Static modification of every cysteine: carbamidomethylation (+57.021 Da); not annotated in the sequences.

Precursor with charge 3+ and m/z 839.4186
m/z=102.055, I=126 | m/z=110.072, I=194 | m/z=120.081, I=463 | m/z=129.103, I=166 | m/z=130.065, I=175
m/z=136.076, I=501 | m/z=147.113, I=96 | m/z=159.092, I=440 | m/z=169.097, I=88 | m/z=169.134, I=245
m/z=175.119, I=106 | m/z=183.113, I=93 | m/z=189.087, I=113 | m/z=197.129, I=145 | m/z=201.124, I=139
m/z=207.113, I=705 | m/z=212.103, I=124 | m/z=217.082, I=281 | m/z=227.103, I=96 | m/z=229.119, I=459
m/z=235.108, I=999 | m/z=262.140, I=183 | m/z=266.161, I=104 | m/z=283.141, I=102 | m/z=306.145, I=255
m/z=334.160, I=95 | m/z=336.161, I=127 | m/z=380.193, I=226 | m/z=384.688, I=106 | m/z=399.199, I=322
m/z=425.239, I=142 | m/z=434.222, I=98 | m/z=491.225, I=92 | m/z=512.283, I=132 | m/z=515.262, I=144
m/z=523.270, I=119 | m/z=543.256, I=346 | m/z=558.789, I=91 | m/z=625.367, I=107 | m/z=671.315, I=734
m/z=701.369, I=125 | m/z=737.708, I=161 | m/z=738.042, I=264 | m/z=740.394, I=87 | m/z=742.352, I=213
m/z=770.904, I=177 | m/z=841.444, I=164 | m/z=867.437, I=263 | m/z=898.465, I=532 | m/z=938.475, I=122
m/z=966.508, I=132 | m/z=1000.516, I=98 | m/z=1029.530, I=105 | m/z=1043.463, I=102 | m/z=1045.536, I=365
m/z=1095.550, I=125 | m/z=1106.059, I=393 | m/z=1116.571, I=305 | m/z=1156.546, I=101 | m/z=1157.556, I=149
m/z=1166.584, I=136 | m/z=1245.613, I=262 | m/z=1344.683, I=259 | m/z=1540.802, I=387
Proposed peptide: AYAPGGPAYQPVVEAFGTDILHKD
Reliability: 99%
Not ruled out: n/a
Chemical formula: C116H170N28O35 | Calculated mass: 2515.2383 Da | Intensity explained: 71% | Protein match: Bifunctional coenzyme A synthase (COASY, Q13057) | Species: Homo sapiens | Precursor neutral mass: 2515.234 Da | Order taken from the database: A1-Y2, P4-G6, P7-Q10, P11-V12, K23-D24
Peak annotations: immonium E at 102.06; immonium H at 110.07; immonium F at 120.08; immonium Y at 136.08; internal-AP at 169.10; internal-PV-CO at 169.13; internal-TD-CO at 189.09; internal-PV at 197.13; internal-VE-CO at 201.12; a2 at 207.11; internal-PGG at 212.10; internal-TD at 217.08; internal-VE at 229.12; b2 at 235.11; y2 at 262.14; internal-HK at 266.16; internal-APGG at 283.14; b3 at 306.15; internal-PGGPA at 380.19; y3 at 399.20; internal-PVVE at 425.24; y4 at 512.28; y9++ at 523.27; internal-PGGPAY at 543.26; y10++ at 558.79; y5 at 625.37; y21+++ at 737.71; y21+++ 13C at 738.04; y6 at 740.39; y14++ at 770.90; y7 at 841.44; y8 at 898.47; y18++ at 1000.52; y9 at 1045.54; y21++ at 1106.06; y10 at 1116.57; y11 at 1245.61; y12 at 1344.68; y14 at 1540.80

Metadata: Organism of origin: Homo sapiens. The sample: material: bladder tissue; method: LC-MS/MS, Q Exactive HF. Precursors were fragmented using HCD.